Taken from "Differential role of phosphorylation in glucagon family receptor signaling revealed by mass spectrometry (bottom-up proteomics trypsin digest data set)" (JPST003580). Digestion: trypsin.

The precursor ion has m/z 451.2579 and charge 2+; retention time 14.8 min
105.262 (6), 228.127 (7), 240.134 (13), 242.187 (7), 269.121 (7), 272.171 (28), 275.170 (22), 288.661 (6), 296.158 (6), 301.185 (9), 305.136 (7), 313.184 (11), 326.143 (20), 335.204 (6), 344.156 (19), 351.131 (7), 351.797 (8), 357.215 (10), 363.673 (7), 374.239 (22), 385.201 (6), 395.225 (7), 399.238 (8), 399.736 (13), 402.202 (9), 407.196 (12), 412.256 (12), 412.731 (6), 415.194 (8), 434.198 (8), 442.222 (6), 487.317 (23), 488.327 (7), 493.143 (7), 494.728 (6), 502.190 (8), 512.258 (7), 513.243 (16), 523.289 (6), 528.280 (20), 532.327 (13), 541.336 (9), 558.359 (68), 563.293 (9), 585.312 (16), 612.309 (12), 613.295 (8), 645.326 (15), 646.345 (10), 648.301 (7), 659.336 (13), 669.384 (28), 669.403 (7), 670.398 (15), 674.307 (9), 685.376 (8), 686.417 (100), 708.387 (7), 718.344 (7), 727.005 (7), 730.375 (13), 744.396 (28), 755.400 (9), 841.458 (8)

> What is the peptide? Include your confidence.
SQQALVQK - 99%

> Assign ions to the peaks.
y2+ = 275.170, internal QAL = 313.184, b3-H2O+ = 326.143, y6-NH3++ = 335.204, b3+ = 344.156, y3-NH3+ = 357.215, y3+ = 374.239, internal QALV = 412.256, b4+ = 415.194, y4+ = 487.317, b5+ = 528.280, y5-NH3+ = 541.336, y5+ = 558.359, y6-NH3+ = 669.384, y6+ = 686.417, b7+ = 755.400

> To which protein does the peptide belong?
ATP synthase peripheral stalk subunit b, mitochondrial (ATP5PB, P24539), residues 155 to 162.

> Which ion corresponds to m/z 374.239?
The ion observed at m/z 374.239 is y3+. It represents the last 3 residues (VQK), charge 1+.

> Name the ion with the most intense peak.
Peak m/z 686.417 -> y6+: the last 6 residues (QALVQK), charge 1+.